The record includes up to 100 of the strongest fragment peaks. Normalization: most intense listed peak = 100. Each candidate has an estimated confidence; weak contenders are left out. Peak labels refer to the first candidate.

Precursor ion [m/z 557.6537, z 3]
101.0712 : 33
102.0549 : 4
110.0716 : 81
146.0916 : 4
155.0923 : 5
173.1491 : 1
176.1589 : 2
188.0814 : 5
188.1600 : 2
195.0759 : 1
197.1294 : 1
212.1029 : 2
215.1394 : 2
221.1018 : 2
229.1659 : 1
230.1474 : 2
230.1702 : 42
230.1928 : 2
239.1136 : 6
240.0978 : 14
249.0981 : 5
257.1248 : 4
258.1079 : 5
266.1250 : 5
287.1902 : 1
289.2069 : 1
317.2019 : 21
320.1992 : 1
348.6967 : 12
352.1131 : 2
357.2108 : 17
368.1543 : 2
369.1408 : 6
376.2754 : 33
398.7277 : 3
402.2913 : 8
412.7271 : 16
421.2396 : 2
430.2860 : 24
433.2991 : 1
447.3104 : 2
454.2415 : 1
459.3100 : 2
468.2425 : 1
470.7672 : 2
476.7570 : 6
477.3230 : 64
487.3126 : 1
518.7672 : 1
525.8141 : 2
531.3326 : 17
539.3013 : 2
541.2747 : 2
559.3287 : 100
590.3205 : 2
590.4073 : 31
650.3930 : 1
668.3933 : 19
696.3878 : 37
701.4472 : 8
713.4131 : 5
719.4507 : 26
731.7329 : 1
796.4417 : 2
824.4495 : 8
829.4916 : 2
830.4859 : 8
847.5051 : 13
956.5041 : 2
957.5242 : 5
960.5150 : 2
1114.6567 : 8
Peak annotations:
376.2754 y(1) +K[+229.1629]
477.3230 y(2) +T
590.4073 y(3) +I
719.4507 y(4) +E
847.5051 y(5) +Q
317.2019 b(1) +[+229.1629]-S
430.2860 b(2) +I
559.3287 b(3) +E
696.3878 b(4) +H
348.6967 b(4)++
824.4495 b(5) +Q
412.7271 b(5)++
476.7570 b(6)++ +Q
541.2747 b(7)++ +E
459.3100 y(2)-H2O
287.1902 y(3)-NH3++
829.4916 y(5)-H2O
830.4859 y(5)-NH3
468.2425 b(6)-NH3++
289.2069 a(1)
402.2913 a(2)
531.3326 a(3)
668.3933 a(4)
197.1294 internal IT-H2O
215.1394 internal IT
240.0978 internal QE-H2O
257.1248 internal QQ
258.1079 internal QE
266.1250 internal HQ
101.0712 immonium Q
102.0549 immonium E
110.0716 immonium H
230.1702 whole tag
Likeliest peptide: [+229.1629]-SIEHQQEITK[+229.1629] (0.99)
Modified residues: a TMT 6/10/11-plex tag on the N-terminus and a TMT 6/10/11-plex tag on K10 | Formula: C67[13C]8H125N17[15N]2O23 | Calculated monoisotopic mass: 1669.9405 Da | Backbone bonds with an ion: 9 of 9 | Protein: Serine/threonine-protein kinase MRCK alpha (CDC42BPA, Q5VT25) | Position in protein: 679-688 | Organism: Homo sapiens | Termini: one end was not made by the enzyme | Residues whose order the peaks leave open: none

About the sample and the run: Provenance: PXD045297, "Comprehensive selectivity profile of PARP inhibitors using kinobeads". Taxonomy: Homo sapiens. Experimental condition: material: lysate mix of HEK293, K-562, HepG2 cells and placenta; method: kinobeads pull-down, TMT labelled. Protease: trypsin.